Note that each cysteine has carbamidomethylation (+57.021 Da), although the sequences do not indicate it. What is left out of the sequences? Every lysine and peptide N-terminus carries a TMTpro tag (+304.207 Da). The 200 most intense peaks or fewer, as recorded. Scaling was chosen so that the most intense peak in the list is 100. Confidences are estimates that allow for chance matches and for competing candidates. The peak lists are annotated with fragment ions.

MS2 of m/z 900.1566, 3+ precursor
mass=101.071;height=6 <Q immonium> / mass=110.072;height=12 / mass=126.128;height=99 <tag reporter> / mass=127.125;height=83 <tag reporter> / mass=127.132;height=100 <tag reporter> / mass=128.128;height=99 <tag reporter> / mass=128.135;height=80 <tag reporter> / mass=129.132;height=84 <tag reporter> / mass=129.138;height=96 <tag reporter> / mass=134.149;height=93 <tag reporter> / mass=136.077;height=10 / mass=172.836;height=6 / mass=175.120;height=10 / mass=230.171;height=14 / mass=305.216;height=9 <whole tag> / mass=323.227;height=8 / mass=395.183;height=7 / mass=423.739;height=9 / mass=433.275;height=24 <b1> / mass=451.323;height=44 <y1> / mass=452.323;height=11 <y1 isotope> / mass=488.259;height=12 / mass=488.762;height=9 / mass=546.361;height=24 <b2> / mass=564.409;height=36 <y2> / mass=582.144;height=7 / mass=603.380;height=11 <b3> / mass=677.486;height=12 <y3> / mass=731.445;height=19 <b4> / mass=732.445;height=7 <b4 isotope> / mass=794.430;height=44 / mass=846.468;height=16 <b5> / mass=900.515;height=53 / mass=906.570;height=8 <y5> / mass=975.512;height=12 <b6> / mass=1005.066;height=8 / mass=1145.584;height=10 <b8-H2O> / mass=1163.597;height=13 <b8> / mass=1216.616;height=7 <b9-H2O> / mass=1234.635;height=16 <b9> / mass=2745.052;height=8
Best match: QLGQDESTAITSEQNDILK
Confidence: confident, 99%
Formula: C102[13C]14H194N26[15N]4O42 | Error: +6.0 ppm | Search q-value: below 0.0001 | Stretches of unproven order: S7-T8, I10-Q14, N15-D16

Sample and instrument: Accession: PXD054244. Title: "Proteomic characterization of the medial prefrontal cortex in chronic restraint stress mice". The sample was obtained from Mus musculus. Sample conditions: material: medial prefrontal cortex. Digestion: trypsin. Data were collected on Orbitrap Fusion Lumos.